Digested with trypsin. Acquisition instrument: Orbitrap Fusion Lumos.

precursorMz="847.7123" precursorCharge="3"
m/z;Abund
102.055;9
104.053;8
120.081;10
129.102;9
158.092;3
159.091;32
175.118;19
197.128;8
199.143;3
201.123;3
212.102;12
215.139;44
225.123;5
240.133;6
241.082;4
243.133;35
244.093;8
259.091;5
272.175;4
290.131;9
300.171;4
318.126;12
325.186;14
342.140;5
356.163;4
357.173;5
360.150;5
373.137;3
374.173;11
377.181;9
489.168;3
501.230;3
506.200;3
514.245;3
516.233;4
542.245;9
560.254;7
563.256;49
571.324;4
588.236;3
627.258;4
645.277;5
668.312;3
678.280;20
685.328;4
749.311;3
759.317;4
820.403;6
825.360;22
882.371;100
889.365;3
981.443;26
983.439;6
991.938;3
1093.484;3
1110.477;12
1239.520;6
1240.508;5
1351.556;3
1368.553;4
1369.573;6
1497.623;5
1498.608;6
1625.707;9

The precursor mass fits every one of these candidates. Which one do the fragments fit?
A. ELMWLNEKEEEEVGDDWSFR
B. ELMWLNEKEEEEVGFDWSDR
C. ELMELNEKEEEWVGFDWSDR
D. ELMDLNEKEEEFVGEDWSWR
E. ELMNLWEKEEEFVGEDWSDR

The answer is B. In terms of matched b and y ions, the counts are 13 for A, 16 for B, 9 for C, 3 for D and 12 for E.

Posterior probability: 99%
Peak identities:
- 102.055: a1
- 104.053: M immonium
- 120.081: F immonium
- 158.092: y1-NH3
- 159.091: W immonium
- 175.118: y1
- 215.139: a2
- 225.123: b2-H2O
- 241.082: EE-H2O internal
- 243.133: b2
- 244.093: NE internal
- 259.091: EE internal
- 272.175: WL-CO internal
- 290.131: MW-CO internal
- 300.171: WL internal
- 318.126: MW internal
- 356.163: b3-H2O
- 357.173: LNE internal
- 360.150: y3-NH3
- 374.173: b3
- 377.181: y3
- 501.230: NEKE internal
- 506.200: GFDW internal
- 514.245: b8-NH3++
- 542.245: b4-H2O
- 560.254: b4
- 563.256: y4
- 678.280: y5
- 749.311: y12++
- 825.360: y6
- 882.371: y7
- 981.443: y8
- 1110.477: y9
- 1239.520: y10
- 1351.556: y11-NH3
- 1368.553: y11
- 1497.623: y12
- 1625.707: y13